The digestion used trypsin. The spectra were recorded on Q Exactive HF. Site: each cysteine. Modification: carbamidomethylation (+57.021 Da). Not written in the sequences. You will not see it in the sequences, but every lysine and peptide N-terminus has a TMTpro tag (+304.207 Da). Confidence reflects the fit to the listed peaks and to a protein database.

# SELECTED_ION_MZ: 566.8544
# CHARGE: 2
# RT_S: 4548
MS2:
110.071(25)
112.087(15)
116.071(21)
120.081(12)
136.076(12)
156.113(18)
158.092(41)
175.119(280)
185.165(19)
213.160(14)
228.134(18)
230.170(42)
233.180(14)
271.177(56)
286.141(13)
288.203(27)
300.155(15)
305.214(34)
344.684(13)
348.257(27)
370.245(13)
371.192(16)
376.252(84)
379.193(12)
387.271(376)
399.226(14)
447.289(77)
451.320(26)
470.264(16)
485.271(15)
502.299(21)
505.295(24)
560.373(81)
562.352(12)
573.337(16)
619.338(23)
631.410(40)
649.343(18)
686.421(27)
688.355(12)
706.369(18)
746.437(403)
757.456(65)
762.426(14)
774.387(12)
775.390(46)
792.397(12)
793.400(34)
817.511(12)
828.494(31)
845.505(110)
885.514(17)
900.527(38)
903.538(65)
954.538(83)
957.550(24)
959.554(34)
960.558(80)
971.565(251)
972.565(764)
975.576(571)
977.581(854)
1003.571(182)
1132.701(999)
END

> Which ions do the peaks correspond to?
175.119  y1 +R
288.203  y2 +L
387.271  y3 +V
502.299  y4 +D
573.337  y5 +A
686.421  y6 +L
757.456  y7 +A
376.252  b1 +A
447.289  b2 +A
560.373  b3 +L
631.410  b4 +A
746.437  b5 +D
845.505  b6 +V
158.092  y1-17
271.177  y2-17
370.245  y3-17
485.271  y4-17
348.257  a1
817.511  a6
1132.701  prec
286.141  internal-ADV
300.155  internal-LAD
371.192  internal-ALAD
399.226  internal-LADV
112.087  R-17 immonium
305.214  cleaved tag

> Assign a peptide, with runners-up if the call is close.
AALADVLR - 99%

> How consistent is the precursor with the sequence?
The error is +0.5 ppm, given a calculated m/z of 566.8541.

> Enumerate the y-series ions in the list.
y1, y2, y3, y4, y5, y6 and y7.